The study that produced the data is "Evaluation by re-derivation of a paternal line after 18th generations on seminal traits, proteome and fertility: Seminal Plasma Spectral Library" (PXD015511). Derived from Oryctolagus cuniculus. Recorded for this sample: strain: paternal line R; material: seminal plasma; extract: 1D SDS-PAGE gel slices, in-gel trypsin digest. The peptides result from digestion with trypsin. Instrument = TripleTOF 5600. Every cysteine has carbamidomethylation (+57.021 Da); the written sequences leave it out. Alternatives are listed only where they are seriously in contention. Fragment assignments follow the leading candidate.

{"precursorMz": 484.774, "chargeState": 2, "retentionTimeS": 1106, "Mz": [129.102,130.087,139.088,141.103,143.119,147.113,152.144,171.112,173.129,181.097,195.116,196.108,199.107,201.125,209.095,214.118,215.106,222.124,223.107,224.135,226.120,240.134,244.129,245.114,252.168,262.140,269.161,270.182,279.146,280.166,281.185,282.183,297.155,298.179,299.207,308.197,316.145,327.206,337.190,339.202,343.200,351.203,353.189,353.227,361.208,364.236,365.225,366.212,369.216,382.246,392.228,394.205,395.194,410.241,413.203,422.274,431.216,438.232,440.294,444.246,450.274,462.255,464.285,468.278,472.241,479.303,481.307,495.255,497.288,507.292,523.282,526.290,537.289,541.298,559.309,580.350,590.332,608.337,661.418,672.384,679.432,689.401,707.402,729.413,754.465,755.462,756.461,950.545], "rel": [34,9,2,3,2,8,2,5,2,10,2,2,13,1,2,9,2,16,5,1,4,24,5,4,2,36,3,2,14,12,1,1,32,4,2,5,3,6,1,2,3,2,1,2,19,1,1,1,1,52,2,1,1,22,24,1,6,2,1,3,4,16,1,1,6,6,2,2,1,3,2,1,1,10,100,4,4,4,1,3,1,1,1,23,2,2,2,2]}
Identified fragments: y5 at 559.309 | a4 at 382.246 | y2 at 262.140 | y1-H2O at 129.102 | b3 at 297.155 | internal PTVD at 413.203 | b2 at 240.134 | y7 at 729.413 | b4 at 410.241 | y3 at 361.208 | b2-H2O at 222.124 | y4 at 462.255 | b3-H2O at 279.146 | internal PT at 199.107 | internal PT-H2O at 181.097 | y5-H2O at 541.298 | y1-NH3 at 130.087 | y1 at 147.113 | internal GL at 171.112 | y2-H2O at 244.129 | b2-NH3 at 223.107 | y2-NH3 at 245.114 | b6 at 608.337 | b6-H2O at 590.332 | y4-H2O at 444.246 | a3 at 269.161 | b5 at 507.292 | y3-H2O at 343.200 | internal TV-CO at 173.129 | internal KGL at 299.207 | internal GL-CO at 143.119 | b4-H2O at 392.228 | internal TV at 201.125 | b7 at 707.402 | internal GLPT at 369.216 | b7-H2O at 689.401
Possible peptides:
1) (pyro)-QKGLPTVDK (prob. 99%)
Modified residues: cyclisation to pyroglutamate on the N-terminus | Molecular formula: C43H73N11O14 | Calculated monoisotopic mass: 967.5338 Da | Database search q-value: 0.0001 | Organism: Oryctolagus cuniculus | Observed mass: 967.533 Da | Order taken from the database: Q1-K2